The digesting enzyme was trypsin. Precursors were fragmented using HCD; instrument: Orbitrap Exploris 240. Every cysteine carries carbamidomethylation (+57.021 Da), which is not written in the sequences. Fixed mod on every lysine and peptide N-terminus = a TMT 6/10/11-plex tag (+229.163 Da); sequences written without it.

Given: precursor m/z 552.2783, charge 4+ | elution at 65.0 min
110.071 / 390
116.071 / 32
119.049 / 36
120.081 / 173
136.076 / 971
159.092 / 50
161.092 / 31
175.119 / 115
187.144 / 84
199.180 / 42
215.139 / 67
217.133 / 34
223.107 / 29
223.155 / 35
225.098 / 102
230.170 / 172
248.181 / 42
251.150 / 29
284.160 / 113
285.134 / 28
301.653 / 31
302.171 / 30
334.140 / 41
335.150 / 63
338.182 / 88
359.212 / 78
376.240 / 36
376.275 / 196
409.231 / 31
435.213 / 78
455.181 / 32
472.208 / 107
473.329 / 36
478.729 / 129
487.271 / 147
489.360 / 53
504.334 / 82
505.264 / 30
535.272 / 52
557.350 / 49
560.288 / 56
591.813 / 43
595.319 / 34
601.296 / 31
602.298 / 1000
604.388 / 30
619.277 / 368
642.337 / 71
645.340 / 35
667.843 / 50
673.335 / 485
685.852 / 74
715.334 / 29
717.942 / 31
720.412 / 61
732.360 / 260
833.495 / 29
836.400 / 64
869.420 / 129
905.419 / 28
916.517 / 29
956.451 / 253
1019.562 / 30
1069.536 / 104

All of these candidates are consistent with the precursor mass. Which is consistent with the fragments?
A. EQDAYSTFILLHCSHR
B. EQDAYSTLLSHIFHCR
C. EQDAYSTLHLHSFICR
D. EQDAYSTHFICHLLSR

B, that is, EQDAYSTLLSHIFHCR. Matches among the b and y ions: 9 for A, 19 for B, 12 for C and 9 for D.

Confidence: confident, 99%
Annotated peaks: [(175.119, "y1"), (335.150, "y2"), (472.208, "y3"), (619.277, "y4"), (732.360, "y5"), (869.420, "y6"), (435.213, "y6(2+)"), (956.451, "y7"), (478.729, "y7(2+)"), (1069.536, "y8"), (535.272, "y8(2+)"), (591.813, "y9(2+)"), (642.337, "y10(2+)"), (685.852, "y11(2+)"), (359.212, "b1"), (487.271, "b2"), (602.298, "b3"), (673.335, "b4"), (836.400, "b5"), (455.181, "y3-NH3"), (715.334, "y5-NH3"), (905.419, "b6-H2O"), (645.340, "a4"), (187.144, "internal TL-CO"), (215.139, "internal TL"), (223.155, "internal HI-CO"), (225.098, "internal SH"), (251.150, "internal HI"), (284.160, "internal STL-H2O"), (285.134, "internal FH"), (302.171, "internal STL"), (338.182, "internal LSH"), (110.071, "immonium H"), (120.081, "immonium F"), (136.076, "immonium Y"), (230.170, "intact tag")]